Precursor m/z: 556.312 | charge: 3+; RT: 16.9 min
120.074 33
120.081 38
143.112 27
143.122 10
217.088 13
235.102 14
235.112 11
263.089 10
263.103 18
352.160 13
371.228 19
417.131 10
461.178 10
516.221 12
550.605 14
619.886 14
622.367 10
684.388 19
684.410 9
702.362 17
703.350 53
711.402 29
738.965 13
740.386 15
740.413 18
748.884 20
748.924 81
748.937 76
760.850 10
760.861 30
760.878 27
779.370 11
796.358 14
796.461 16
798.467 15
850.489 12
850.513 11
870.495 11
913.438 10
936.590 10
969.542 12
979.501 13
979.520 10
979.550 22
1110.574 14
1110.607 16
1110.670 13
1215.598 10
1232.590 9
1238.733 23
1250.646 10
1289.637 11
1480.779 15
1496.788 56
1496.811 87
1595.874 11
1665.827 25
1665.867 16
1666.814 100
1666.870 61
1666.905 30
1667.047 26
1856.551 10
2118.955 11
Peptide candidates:
1) AVEEIRVVVRPVEDG [secure]
Modified residues: none | Precursor neutral mass: 1665.914 Da
Interpreted peaks:
m/z 143.12: a2
m/z 516.22: y5
m/z 619.89: y11^2
m/z 684.39: y12^2
m/z 738.97: b13^2
m/z 740.39: y13-NH3^2
m/z 748.92: y13^2
m/z 796.46: b14^2
m/z 798.47: y14^2
m/z 870.50: y8
m/z 969.54: y9
m/z 1238.73: y11
m/z 1496.81: y13
m/z 1595.87: y14

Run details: The biological material was derived from Homo sapiens. The spectra come from peptides that were not subjected to protease digestion. Instrument for these spectra: TripleTOF 5600.